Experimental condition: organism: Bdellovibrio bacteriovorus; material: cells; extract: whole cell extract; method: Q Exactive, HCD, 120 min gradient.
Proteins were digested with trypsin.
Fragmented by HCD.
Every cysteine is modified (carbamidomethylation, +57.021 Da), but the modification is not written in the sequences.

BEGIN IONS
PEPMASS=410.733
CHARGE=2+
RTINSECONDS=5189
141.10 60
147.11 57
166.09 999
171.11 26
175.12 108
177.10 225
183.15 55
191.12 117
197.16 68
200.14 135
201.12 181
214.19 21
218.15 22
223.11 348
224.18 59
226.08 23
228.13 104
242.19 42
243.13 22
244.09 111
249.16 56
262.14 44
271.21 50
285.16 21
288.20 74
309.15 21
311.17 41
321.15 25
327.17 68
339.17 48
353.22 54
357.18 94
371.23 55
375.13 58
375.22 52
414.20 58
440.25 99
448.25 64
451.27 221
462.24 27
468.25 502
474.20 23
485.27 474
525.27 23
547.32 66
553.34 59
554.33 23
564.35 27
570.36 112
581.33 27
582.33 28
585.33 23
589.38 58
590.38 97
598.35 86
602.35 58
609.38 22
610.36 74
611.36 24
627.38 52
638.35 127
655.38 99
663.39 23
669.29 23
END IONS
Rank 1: KIENLGF (0.99)
Modifications: none | Formula: C38H61N9O11 | Explained intensity: 60% | Bonds covered: 5 of 6 | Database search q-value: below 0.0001
Annotated peaks:
166.09	y(1)
171.11	internal-LG
200.14	internal-NL-CO
214.19	a(2)
223.11	y(2)
224.18	b(2)-H2O
226.08	internal-EN-H2O
228.13	internal-NL
242.19	b(2)
243.13	internal-IE
244.09	internal-EN
285.16	internal-NLG
339.17	internal-IEN-H2O
353.22	b(3)-H2O
357.18	internal-IEN
371.23	b(3)
414.20	internal-ENLG
468.25	b(4)-NH3
485.27	b(4)
570.36	a(5)
581.33	b(5)-NH3
598.35	b(5)
627.38	a(6)
638.35	b(6)-NH3
655.38	b(6)